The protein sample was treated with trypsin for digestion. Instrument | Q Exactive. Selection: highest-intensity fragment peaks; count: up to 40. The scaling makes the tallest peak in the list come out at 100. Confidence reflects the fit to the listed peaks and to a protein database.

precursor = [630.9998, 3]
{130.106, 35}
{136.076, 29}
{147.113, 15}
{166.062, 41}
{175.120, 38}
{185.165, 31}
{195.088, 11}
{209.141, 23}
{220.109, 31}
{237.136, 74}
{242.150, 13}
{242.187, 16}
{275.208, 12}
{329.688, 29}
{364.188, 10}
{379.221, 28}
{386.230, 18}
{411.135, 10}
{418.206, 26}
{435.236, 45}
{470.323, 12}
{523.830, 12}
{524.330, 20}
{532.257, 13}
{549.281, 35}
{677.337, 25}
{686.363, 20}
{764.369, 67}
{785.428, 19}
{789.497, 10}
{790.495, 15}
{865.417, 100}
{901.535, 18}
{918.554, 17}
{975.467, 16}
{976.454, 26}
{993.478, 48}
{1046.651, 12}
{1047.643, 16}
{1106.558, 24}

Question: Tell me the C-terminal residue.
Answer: R, that is, arginine.

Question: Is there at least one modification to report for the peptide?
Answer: No modifications to list.

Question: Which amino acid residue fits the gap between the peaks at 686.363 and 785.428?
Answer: A difference of 99.065 is observed; it matches valine (V), residue mass 99.068.

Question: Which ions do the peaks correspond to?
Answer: 136.076: immonium Y; 175.120: y(1); 195.088: int HG; 209.141: a(2); 237.136: b(2); 242.150: int LQ; 364.188: int TYV; 418.206: y(3)-17; 435.236: y(3); 532.257: y(4)-17; 549.281: y(4); 677.337: y(5); 686.363: b(6); 764.369: y(6); 785.428: b(7); 865.417: y(7); 975.467: y(8)-18; 976.454: y(8)-17; 993.478: y(8); 1106.558: y(9)

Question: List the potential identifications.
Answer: VHGKTYVLQTSQNPYR
Est. probability: 0.99

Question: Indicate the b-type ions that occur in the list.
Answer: b2, b6 and b7.

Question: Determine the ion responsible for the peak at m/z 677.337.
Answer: The ion y(5) accounts for m/z 677.337: the last 5 residues (QNPYR), charge 1+.

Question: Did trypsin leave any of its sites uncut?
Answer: 1 in total, after K4.

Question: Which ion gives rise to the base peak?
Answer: m/z 865.417 represents y(7), namely the last 7 residues (TSQNPYR), charge 1+.